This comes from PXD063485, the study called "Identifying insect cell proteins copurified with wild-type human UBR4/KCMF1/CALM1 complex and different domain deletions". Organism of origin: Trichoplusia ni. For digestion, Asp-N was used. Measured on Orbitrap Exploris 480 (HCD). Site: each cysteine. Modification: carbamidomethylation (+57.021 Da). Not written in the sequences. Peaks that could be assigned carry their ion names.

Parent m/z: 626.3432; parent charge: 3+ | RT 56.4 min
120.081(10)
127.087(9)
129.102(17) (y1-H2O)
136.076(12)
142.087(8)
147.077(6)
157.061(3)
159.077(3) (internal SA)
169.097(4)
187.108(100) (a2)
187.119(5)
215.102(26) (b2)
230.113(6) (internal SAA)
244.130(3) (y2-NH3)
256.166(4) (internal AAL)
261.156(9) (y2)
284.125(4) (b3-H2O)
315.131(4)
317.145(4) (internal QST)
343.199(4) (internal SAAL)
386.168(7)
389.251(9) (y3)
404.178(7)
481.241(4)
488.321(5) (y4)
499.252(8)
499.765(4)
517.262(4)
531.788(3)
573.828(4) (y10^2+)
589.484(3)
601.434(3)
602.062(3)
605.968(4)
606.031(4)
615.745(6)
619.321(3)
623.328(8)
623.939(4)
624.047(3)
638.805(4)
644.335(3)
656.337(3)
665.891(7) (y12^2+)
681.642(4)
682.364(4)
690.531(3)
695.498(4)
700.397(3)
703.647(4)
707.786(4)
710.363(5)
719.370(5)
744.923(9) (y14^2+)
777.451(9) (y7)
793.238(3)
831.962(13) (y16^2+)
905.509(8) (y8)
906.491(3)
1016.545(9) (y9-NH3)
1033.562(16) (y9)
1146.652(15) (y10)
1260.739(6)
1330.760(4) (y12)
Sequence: DVSSSAALIQQSTTVKNK, high
Calculated mass: 1875.9902 Da
Intensity explained: 59%
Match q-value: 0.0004
Protein match: Large ribosomal subunit protein uL6 (LOC113497792, A0A7E5VYY3)
Protein's organism: Trichoplusia ni